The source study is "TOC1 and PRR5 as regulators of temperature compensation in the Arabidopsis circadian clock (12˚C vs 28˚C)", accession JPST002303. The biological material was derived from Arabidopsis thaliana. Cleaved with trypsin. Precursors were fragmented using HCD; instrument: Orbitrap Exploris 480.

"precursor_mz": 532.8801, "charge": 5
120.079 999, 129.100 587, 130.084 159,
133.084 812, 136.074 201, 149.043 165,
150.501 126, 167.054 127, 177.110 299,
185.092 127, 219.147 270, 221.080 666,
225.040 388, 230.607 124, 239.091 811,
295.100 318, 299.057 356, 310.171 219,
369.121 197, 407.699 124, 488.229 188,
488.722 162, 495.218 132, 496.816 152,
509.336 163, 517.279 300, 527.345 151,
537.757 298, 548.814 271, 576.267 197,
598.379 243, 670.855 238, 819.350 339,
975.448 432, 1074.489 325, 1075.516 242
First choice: KVVISAPSKDAPM(+15.99)FVVGVNEHEYK
Reliability: highly likely
Modifications: oxidation on M13
Molecular formula: C120H190N30O36S
Explained intensity: 43%
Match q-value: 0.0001
Order taken from the database: K1-S5, P7-A11, P12-M13, F14-V15, G17-V18, N19-E20, H21-E22, Y23-K24
Interpreted peaks:
- immonium F, 120.079
- y1-H2O, 129.100
- y1-NH3, 130.084
- immonium Y, 136.074
- y2, 310.171
- y8++, 488.229
- b5-H2O, 509.336
- b5, 527.345
- y9++, 537.757
- b11++, 548.814
- y4, 576.267
- b6, 598.379
- b13++, 670.855
- y6, 819.350
- y8, 975.448